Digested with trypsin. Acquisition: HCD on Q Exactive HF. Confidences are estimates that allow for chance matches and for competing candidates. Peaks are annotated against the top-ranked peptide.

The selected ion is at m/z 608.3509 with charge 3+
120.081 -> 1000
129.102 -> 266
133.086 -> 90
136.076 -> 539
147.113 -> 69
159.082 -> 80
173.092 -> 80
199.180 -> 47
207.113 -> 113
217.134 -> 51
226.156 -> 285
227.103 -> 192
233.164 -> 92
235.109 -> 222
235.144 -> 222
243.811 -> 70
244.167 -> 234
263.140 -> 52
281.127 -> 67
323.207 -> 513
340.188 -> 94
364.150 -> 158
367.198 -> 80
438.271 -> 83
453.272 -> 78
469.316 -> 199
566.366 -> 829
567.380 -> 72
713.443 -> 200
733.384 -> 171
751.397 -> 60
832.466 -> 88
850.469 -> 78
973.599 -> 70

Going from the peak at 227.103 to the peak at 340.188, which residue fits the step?
Subtraction gives 113.085, which matches the residue mass of leucine or isoleucine (L/I) (113.084).

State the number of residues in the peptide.
It contains 17 residues.

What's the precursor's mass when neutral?
By the relation M = (m/z − 1.00728) × 3, M is 1822.031 Da.

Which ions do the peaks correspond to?
mz,ion
120.081,immonium F
129.102,y1-18
147.113,y1
226.156,y2-18
227.103,b2
244.167,y2
323.207,internal-PPK
340.188,b3
453.272,b4
469.316,y4
566.366,y5
713.443,y6
733.384,b8-18
751.397,b8
832.466,b9-18
850.469,b9
973.599,y8

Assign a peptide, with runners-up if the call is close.
  PELLGGPSVFIFPPKPK - very high

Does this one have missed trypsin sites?
None were missed.

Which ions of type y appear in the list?
y1, y2, y4, y5, y6 and y8.

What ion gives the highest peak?
m/z 120.081 represents immonium F, namely the immonium ion of phenylalanine.